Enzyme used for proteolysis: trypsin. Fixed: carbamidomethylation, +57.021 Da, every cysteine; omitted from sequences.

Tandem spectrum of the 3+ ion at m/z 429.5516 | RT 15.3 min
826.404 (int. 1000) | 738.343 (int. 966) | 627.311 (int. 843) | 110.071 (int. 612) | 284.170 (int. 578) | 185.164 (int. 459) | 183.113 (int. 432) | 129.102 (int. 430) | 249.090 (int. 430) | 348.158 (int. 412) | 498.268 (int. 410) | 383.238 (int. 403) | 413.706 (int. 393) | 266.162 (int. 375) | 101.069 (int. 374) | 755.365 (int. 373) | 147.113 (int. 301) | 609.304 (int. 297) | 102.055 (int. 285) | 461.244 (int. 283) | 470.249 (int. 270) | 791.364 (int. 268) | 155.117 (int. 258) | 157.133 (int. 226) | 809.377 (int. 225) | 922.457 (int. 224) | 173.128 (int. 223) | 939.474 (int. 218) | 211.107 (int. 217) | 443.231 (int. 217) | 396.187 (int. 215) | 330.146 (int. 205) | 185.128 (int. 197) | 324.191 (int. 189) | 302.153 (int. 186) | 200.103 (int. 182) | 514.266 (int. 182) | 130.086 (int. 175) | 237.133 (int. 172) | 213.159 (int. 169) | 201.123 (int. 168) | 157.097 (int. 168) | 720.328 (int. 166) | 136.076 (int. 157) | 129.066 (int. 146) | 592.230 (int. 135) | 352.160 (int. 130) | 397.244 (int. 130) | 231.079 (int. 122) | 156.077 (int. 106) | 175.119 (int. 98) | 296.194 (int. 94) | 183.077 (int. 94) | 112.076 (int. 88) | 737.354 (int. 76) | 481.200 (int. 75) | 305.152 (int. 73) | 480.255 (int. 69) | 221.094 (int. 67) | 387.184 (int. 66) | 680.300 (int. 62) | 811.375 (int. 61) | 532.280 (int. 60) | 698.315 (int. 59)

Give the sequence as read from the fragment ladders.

The precursor at m/z 429.5516, charge 3+, has a neutral mass of 1285.633 Da.

y series, C-terminal residue first, counted from water plus a proton (19.018):
y1 147.113: +128.095 = K
y2 284.170: +137.057 = H
y3 383.238: +99.068 = V
y4 498.268: +115.030 = D
y5 627.311: +129.043 = E
y6 755.365: +128.054 = Q
y7 826.404: +71.039 = A
y8 939.474: +113.070 = L/I
Subtract the last y ion from the whole peptide (MH+): 347.17 = a stretch that the mass alone does not identify

Take a proton (1.007) as the start and read the b series from the N-terminus:
b2 249.090: +248.083 = a mass that would fit M(+15.99) + T
b3 348.158: +99.068 = V
b4 461.244: +113.086 = L/I
b5 532.280: +71.036 = A

From these steps alone: [gap 248.083]VLAQEDVHK. Each L may be isoleucine.

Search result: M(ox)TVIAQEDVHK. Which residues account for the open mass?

The gap of 248.083 is M(ox)T, calculated 248.083.
Calculated mass 1285.634 Da; observed 1285.633 Da.

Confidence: 99%
Marked peaks: 147.11 [y1] | 284.17 [y2] | 383.24 [y3] | 498.27 [y4] | 627.31 [y5] | 755.37 [y6] | 826.40 [y7] | 413.71 [y7++] | 939.47 [y8] | 470.25 [y8++] | 249.09 [b2] | 348.16 [b3] | 461.24 [b4] | 532.28 [b5] | 129.10 [y1-H2O] | 130.09 [y1-NH3] | 266.16 [y2-H2O] | 480.26 [y4-H2O] | 609.30 [y5-H2O] | 305.15 [y5-H2O++] | 737.35 [y6-H2O] | 738.34 [y6-NH3] | 809.38 [y7-NH3] | 922.46 [y8-NH3] | 231.08 [b2-H2O] | 330.15 [b3-H2O] | 397.24 [b4-CH4SO] | 443.23 [b4-H2O] | 514.27 [b5-H2O] | 221.09 [a2] | 157.13 [internal-IA-CO] | 173.13 [internal-TV-CO] | 183.11 [internal-TV-H2O] | 185.13 [internal-IA] | 185.16 [internal-VI-CO] | 200.10 [internal-AQ] | 201.12 [internal-TV] | 213.16 [internal-VI] | 237.13 [internal-VH] | 352.16 [internal-DVH] | 481.20 [internal-EDVH] | 102.06 [imm. E] | 110.07 [imm. H]